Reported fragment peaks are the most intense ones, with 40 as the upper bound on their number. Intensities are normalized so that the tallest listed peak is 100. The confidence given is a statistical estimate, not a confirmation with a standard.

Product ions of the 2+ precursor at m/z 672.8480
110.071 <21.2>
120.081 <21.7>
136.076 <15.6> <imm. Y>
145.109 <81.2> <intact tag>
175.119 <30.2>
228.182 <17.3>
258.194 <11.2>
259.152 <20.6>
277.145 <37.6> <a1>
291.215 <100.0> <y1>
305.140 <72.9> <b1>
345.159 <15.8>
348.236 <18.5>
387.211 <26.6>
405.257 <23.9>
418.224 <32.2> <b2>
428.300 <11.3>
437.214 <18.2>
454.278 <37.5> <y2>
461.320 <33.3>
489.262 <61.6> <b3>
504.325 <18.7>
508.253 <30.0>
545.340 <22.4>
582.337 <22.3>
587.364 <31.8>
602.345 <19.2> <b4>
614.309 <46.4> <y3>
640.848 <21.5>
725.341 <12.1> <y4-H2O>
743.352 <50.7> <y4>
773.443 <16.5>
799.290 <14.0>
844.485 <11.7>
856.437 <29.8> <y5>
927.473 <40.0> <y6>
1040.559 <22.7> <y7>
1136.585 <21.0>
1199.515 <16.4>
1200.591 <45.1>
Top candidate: [+144.1021]-C[+57.0215]IAIEC[+57.0215]YK[+144.1021] - 0.99
Mods: an iTRAQ 4-plex tag on the N-terminus, carbamidomethylation on C1, carbamidomethylation on C6 and an iTRAQ 4-plex tag on K8; Formula: C53[13C]6H97N13[15N]2O16S2; Theoretical neutral mass: 1343.6821 Da; Error: -0.5 ppm; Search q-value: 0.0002; Protein: 3-ketodihydrosphingosine reductase (Kdsr, Q6GV12); Precursor neutral mass: 1343.681 Da; Stretches of unproven order: none

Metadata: organism=Mus musculus. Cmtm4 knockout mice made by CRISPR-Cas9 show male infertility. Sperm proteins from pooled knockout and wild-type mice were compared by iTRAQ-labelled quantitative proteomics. Sample conditions: material: sperm; itraq mix: Cmtm4 knockout and wild type. Protease used: trypsin. Mass spectrometer: Q Exactive.